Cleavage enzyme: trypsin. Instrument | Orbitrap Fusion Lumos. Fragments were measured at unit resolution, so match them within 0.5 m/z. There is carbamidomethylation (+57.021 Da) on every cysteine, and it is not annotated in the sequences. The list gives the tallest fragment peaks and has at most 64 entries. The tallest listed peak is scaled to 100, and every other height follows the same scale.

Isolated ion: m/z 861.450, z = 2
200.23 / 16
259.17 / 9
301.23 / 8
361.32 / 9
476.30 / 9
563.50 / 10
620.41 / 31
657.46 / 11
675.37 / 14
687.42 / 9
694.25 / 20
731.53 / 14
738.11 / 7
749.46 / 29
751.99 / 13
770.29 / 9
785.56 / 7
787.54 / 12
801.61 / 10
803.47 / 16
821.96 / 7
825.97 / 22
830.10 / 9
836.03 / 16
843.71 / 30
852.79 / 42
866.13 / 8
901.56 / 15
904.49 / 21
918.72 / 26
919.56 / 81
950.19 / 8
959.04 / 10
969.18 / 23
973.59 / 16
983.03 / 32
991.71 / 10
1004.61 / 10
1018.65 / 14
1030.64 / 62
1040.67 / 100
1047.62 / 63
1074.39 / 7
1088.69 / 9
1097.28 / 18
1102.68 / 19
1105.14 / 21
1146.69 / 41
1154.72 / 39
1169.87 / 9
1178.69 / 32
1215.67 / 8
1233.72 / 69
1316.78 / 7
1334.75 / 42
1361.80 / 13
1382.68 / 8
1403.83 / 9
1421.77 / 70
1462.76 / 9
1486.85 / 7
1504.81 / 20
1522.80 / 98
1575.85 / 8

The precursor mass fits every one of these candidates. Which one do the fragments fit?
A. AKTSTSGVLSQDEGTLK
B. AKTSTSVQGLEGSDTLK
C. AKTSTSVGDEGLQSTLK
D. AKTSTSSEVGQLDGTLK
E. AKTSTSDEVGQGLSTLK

AKTSTSVQGLEGSDTLK, candidate B. For the b and y ions, the match counts are 13 for A, 23 for B, 15 for C, 13 for D and 15 for E.

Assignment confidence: 99%
Peak identities: [(1522.80, "y15"), (919.56, "y9"), (1421.77, "y14"), (1233.72, "y12"), (1047.62, "y10"), (852.79, "prec-H2O++"), (1334.75, "y13"), (1146.69, "y11"), (620.41, "y6"), (749.46, "y7"), (825.97, "y16++"), (1504.81, "y15-H2O"), (1102.68, "b11"), (973.59, "b10"), (200.23, "b2"), (803.47, "b8"), (901.56, "y9-H2O"), (731.53, "y7-H2O"), (675.37, "b7"), (1361.80, "b14"), (657.46, "b7-H2O"), (563.50, "y5"), (476.30, "y4"), (361.32, "y3"), (1462.76, "b15"), (1403.83, "y14-H2O"), (1575.85, "b16"), (1215.67, "y12-H2O"), (301.23, "b3"), (785.56, "b8-H2O"), (1316.78, "y13-H2O")]